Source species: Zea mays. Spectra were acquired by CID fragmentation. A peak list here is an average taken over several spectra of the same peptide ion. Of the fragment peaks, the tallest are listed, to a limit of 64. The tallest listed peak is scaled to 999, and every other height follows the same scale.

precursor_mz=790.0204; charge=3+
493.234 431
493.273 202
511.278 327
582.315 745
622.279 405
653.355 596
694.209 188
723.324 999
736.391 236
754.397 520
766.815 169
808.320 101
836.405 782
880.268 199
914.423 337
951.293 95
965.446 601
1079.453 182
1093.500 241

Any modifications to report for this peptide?
Yes (carbamidomethylation on C9).

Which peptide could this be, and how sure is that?
- PAQTLAATC[Carbamidomethyl]MDDQELTESMQK (0.99)

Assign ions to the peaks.
493.234: y_4, 493.273: b_5-18, 511.278: b_5, 582.315: b_6, 622.279: y_5, 653.355: b_7, 723.324: y_6, 736.391: b_8-18, 754.397: b_8, 836.405: y_7, 914.423: b_9, 965.446: y_8, 1093.500: y_9

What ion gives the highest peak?
At m/z 723.324: y_6, corresponding to the last 6 residues (TESMQK), charge 1+.